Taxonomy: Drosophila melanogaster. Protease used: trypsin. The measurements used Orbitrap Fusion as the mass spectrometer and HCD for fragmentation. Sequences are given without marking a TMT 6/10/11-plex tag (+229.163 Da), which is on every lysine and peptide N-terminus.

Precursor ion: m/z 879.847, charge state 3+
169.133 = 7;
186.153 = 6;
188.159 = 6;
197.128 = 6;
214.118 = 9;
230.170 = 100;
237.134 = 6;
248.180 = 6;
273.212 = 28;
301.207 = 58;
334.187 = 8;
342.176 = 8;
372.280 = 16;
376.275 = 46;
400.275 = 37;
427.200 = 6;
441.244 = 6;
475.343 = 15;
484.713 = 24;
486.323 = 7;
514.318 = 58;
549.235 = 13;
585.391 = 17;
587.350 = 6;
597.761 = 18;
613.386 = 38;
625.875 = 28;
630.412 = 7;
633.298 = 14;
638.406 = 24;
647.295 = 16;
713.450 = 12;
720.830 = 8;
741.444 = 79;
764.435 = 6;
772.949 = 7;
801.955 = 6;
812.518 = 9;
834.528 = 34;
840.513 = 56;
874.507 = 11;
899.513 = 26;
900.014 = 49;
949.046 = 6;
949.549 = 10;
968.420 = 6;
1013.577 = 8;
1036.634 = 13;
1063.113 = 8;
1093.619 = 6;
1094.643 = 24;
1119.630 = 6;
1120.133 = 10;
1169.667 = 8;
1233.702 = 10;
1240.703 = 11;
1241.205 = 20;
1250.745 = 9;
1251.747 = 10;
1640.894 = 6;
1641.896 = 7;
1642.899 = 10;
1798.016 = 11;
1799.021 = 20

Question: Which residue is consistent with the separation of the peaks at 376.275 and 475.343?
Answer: The two peaks differ by 99.068; this matches valine (V), residue mass 99.068.

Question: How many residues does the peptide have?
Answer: Its length is 19 residues.

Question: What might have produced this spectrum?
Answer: AVNVQVPVHVDRPYPVYVK
P(correct): 0.99
Next best: -

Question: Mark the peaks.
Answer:
169.133: int VP-CO
197.128: int VP
214.118: int VN
230.170: cleaved tag
237.134: int VH
273.212: a1+
301.207: b1+
334.187: int PVH
342.176: int NVQ
372.280: a2+
376.275: y1+
400.275: b2+
441.244: int VNVQ
475.343: y2+
486.323: a3+
514.318: b3+
585.391: a4+
587.350: b9++
613.386: b4+
625.875: y8++
638.406: y3+
713.450: a5+
741.444: b5+
812.518: a6+
834.528: y5+
840.513: b6+
899.513: y13++
900.014: y13++ 13C
949.046: y14++
949.549: y14++ 13C
1036.634: b8+
1094.643: y7+
1119.630: y17++
1120.133: y17++ 13C
1250.745: y8+
1251.747: y8+ 13C
1798.016: y13+
1799.021: y13+ 13C

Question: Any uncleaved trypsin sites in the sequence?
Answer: No missed cleavages.